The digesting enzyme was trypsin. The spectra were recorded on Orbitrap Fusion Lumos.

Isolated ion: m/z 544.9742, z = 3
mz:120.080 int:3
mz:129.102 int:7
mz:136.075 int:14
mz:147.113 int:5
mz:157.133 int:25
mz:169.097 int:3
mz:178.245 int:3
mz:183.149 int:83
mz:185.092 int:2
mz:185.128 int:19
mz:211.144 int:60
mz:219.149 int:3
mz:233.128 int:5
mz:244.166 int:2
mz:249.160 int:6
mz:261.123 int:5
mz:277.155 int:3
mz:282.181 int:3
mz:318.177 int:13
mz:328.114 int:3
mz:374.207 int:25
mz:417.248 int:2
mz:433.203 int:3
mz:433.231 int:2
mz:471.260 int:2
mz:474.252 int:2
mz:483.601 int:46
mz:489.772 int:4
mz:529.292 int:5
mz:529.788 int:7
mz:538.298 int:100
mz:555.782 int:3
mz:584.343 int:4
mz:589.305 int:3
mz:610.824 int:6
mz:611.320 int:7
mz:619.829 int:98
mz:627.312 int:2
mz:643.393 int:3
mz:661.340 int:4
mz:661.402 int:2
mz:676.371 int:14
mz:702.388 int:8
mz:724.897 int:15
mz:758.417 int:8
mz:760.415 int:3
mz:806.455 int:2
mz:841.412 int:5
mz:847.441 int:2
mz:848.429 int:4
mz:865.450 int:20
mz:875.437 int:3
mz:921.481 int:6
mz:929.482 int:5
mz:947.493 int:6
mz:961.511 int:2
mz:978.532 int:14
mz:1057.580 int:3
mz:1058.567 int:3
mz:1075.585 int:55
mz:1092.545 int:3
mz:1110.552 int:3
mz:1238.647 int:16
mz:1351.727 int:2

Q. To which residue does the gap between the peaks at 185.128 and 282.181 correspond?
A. The two peaks differ by 97.053; this matches proline (P), residue mass 97.053.

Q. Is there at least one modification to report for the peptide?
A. No modifications to list.

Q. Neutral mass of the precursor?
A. (m/z − 1.00728) × 3 = 1631.901 Da.

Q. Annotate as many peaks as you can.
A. 147.113 = y1 +K | 318.177 = y3 +GN | 433.203 = y4 +D | 589.305 = y5 +R | 702.388 = y6 +L | 865.450 = y7 +Y | 433.231 = y7^2 | 978.532 = y8 +L | 489.772 = y8^2 | 1075.585 = y9 +P | 538.298 = y9^2 | 1238.647 = y10 +Y | 619.829 = y10^2 | 1351.727 = y11 +I | 676.371 = y11^2 | 724.897 = y12^2 +P | 483.601 = y12^3 | 760.415 = y13^2 +A | 185.128 = b2 +IA | 282.181 = b3 +P | 129.102 = y1-H2O | 847.441 = y7-H2O | 848.429 = y7-NH3 | 961.511 = y8-NH3 | 1057.580 = y9-H2O | 1058.567 = y9-NH3 | 529.292 = y9-H2O^2 | 529.788 = y9-NH3^2 | 610.824 = y10-H2O^2 | 611.320 = y10-NH3^2 | 157.133 = a2 | 169.097 = int AP | 183.149 = int PI-CO | 211.144 = int PI | 233.128 = int YP-CO | 249.160 = int IY-CO | 261.123 = int YP | 277.155 = int IY | 374.207 = int PIY | 471.260 = int PIYP | 584.343 = int PIYPL | 643.393 = int PLYLR | 758.417 = int PLYLRD | 136.075 = imm Y

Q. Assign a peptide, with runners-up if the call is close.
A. IAPIYPLYLRDGNK [confident, 99%]